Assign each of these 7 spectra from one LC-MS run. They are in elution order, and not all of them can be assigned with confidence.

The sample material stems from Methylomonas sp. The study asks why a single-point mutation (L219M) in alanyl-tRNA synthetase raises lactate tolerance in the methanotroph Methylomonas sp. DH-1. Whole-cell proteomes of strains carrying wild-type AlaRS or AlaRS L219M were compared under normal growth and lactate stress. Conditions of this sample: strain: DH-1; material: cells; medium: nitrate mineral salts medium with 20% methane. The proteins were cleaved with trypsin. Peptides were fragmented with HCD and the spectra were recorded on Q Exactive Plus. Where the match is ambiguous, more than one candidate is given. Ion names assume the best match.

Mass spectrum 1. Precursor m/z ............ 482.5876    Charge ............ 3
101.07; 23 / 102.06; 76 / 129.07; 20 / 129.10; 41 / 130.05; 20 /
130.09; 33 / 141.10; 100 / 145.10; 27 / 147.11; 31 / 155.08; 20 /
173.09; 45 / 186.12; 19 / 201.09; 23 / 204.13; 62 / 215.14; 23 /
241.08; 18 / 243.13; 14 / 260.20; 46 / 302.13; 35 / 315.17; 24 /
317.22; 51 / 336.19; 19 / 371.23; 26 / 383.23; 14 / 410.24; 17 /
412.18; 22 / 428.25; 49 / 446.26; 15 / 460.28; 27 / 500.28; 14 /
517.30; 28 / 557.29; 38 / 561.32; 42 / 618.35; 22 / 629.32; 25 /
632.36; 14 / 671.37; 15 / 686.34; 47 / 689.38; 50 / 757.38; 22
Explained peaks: y1 at 147.11, y2 at 260.20, y4 at 460.28, y5 at 561.32, y6 at 632.36, y7 at 689.38, b1 at 186.12, b2 at 315.17, b3 at 428.25, b4 at 557.29, b5 at 686.34, b6 at 757.38, y1-H2O at 129.10, y1-NH3 at 130.09, y3-H2O at 371.23, y7-H2O at 671.37, y7-H2O^2 at 336.19, b3-H2O at 410.24, int. AG-CO at 101.07, int. AG at 129.07, int. AT-CO at 145.10, int. AT-H2O at 155.08, int. AT at 173.09, int. EA at 201.09, int. EL-CO at 215.14, int. EL at 243.13, int. TAE at 302.13, imm E at 102.06
Peptide: [Carbamidomethyl]-KELEEAGATAEIK (75%) or something unlisted (25%)

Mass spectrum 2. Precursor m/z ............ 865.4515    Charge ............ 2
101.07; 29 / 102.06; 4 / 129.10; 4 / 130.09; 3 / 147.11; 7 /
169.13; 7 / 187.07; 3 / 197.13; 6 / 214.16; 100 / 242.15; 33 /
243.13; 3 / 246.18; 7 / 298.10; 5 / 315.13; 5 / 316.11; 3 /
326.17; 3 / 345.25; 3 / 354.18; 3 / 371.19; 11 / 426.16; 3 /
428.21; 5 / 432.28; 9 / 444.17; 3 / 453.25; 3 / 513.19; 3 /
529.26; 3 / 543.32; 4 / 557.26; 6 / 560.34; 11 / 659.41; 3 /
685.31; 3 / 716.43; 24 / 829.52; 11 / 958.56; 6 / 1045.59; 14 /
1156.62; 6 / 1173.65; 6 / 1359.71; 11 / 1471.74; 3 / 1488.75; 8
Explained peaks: y1 at 147.11, y2 at 246.18, y3 at 345.25, y4 at 432.28, y5 at 560.34, y6 at 659.41, y7 at 716.43, y8 at 829.52, y9 at 958.56, y10 at 1045.59, y11 at 1173.65, y13 at 1359.71, y14 at 1488.75, b2 at 242.15, b3 at 371.19, b4 at 428.21, b5 at 557.26, b6 at 685.31, y1-H2O at 129.10, y1-NH3 at 130.09, y5-NH3 at 543.32, y11-NH3 at 1156.62, y14-NH3 at 1471.74, a1 at 101.07, a2 at 214.16, a5 at 529.26, int. EG at 187.07, int. LE at 243.13, int. EGE-H2O at 298.10, int. GEQ at 315.13, int. EGE at 316.11, int. EGEQ at 444.17, imm E at 102.06
Peptide: [Carbamidomethyl]-ALEGEQSEIGVQSVVK (70%) or something unlisted (30%)

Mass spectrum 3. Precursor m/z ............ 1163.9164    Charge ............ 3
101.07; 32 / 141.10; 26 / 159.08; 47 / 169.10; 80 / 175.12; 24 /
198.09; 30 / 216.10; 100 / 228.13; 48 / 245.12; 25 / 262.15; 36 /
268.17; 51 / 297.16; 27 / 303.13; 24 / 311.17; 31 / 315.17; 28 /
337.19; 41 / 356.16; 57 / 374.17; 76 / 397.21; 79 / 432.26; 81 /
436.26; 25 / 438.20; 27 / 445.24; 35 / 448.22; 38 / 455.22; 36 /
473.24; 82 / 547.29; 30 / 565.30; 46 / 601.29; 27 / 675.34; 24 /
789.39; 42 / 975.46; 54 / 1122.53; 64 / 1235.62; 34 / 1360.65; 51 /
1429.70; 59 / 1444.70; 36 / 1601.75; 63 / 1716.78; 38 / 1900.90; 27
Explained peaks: y1 at 175.12, y2 at 262.15, y4 at 432.26, y5 at 547.29, y6 at 675.34, y7 at 789.39, y8 at 975.46, y9 at 1122.53, y10 at 1235.62, y12 at 1429.70, y14 at 1601.75, y15 at 1716.78, y17 at 1900.90, b2 at 159.08, b4 at 374.17, b5 at 473.24, b6 at 601.29, y2-NH3 at 245.12, b4-H2O at 356.16, b5-H2O at 455.22, a5 at 445.24, int. PA-CO at 141.10, int. PA at 169.10, int. SQ-H2O at 198.09, int. SQ at 216.10, int. QV at 228.13, int. PAV at 268.17, int. QPA at 297.16, int. SSQ at 303.13, int. PVN at 311.17, int. SQV at 315.17, int. PAPA at 337.19, int. PAVE at 397.21, int. PAPAV at 436.26, int. PAPAVE at 565.30, imm Q at 101.07
Peptide: ASSQVQPAPAVEPVNLAIDGDGHLFWNQDAVSR picked at isotope +1 (98%)
Modifications: none | Explained intensity: 91% | Bond coverage: 17 of 32 | From protein: Biopolymer transporter ExbD (A1356_06805, A0A177NAB8)

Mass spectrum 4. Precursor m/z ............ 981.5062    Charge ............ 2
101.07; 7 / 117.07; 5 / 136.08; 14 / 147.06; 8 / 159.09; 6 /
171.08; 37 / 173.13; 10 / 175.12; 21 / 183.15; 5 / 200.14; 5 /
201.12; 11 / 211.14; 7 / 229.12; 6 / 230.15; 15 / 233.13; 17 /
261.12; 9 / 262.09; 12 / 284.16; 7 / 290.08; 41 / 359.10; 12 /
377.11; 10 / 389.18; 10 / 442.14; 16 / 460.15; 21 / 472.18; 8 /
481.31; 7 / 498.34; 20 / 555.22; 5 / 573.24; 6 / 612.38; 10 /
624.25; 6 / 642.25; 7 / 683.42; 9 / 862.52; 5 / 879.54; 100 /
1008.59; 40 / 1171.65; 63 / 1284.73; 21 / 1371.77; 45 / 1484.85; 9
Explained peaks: y1 at 175.12, y4 at 498.34, y5 at 612.38, y6 at 683.42, y8 at 879.54, y9 at 1008.59, y10 at 1171.65, y11 at 1284.73, y12 at 1371.77, y13 at 1484.85, b2 at 290.08, b3 at 377.11, y4-NH3 at 481.31, y8-NH3 at 862.52, b3-H2O at 359.10, b4-H2O at 460.15, b5-H2O at 573.24, a2 at 262.09, int. LS-CO at 173.13, int. PL-CO at 183.15, int. LS at 201.12, int. PL at 211.14, imm Y at 136.08
Peptide: [Carbamyl]-DMSTLSLYEPVANPLLR (75%) or something unlisted (25%)

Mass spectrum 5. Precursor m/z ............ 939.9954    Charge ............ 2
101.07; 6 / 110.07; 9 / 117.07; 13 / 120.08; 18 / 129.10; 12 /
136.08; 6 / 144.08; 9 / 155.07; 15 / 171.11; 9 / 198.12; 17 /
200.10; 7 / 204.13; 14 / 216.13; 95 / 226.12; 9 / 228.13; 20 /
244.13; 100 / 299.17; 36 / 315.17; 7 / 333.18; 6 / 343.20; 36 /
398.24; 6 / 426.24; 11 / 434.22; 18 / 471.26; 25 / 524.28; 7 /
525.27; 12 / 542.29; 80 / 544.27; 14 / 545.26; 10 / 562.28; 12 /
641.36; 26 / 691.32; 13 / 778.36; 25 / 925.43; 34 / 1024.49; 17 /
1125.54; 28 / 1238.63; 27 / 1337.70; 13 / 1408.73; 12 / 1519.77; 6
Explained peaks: y2 at 204.13, y3 at 333.18, y4 at 434.22, y5 at 562.28, y6 at 691.32, y7 at 778.36, y8 at 925.43, y9 at 1024.49, y10 at 1125.54, y11 at 1238.63, y12 at 1337.70, y13 at 1408.73, b2 at 244.13, b3 at 343.20, b4 at 471.26, b5 at 542.29, b6 at 641.36, y1-H2O at 129.10, y3-H2O at 315.17, y5-H2O at 544.27, y5-NH3 at 545.26, y14-NH3 at 1519.77, b2-H2O at 226.12, b5-H2O at 524.28, b5-NH3 at 525.27, a1 at 117.07, a2 at 216.13, int. AV at 171.11, int. QA at 200.10, int. VQ at 228.13, int. VQA at 299.17, int. VVQA at 398.24, imm Q at 101.07, imm F at 120.08
Peptide: [Carbamidomethyl]-SVVQAVLTVFSEQTEGK (70%) or something unlisted (30%)

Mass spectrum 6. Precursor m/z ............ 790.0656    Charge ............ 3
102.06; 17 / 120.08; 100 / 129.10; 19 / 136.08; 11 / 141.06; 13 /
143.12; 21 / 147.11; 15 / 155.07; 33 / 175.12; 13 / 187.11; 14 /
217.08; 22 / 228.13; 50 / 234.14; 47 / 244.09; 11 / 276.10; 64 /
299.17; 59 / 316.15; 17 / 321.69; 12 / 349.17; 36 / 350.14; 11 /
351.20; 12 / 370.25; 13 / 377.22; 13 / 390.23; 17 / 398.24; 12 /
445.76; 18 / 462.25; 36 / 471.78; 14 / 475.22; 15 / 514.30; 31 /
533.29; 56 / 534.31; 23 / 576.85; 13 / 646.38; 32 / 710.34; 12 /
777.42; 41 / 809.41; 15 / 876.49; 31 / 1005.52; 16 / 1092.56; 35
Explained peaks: y1 at 147.11, y2 at 234.14, y3 at 349.17, y4 at 462.25, y5 at 533.29, y6 at 646.38, y7 at 777.42, y8 at 876.49, y10 at 1092.56, b2 at 228.13, b3 at 299.17, b4 at 398.24, y1-H2O at 129.10, b8-H2O at 710.34, b9-H2O at 809.41, a4 at 370.25, int. SV at 187.11, int. SE at 217.08, int. GEG at 244.09, int. VSE at 316.15, int. FSD at 350.14, imm E at 102.06, imm F at 120.08
Peptide: INAVGEGSVFSDVSEVMLALDSK picked at isotope +1 (99%)
Modifications: none | Explained intensity: 68% | Bond coverage: 12 of 22 | From protein: DNA-directed RNA polymerase subunit beta' (rpoC, A0AA91DHX9)

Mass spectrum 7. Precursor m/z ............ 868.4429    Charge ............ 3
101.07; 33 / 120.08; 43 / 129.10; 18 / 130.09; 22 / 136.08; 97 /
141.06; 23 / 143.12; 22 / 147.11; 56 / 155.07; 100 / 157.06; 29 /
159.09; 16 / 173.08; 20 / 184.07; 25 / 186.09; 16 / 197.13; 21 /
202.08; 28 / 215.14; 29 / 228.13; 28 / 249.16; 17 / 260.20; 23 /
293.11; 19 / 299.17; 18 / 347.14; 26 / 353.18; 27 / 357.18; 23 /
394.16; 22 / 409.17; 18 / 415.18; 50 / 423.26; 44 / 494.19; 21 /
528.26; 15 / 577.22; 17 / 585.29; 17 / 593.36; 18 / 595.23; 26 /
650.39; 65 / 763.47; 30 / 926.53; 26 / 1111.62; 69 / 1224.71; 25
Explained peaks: y1 at 147.11, y2 at 260.20, y3 at 423.26, y5 at 593.36, y6 at 650.39, y7 at 763.47, y8 at 926.53, y10 at 1111.62, y11 at 1224.71, b2 at 202.08, b4 at 494.19, b5 at 595.23, y1-H2O at 129.10, y1-NH3 at 130.09, b2-H2O at 184.07, b3-H2O at 347.14, b5-H2O at 577.22, int. GQ at 186.09, int. LGG at 228.13, int. YE at 293.11, int. LGQ at 299.17, int. YET at 394.16, int. PTTD at 415.18, int. PTTDI at 528.26, int. PTTDIG at 585.29, imm Q at 101.07, imm Y at 136.08
Peptide: [Carbamidomethyl]-GSYETPTTDIGSLLGQYLGGIYIK (70%) or something unlisted (30%)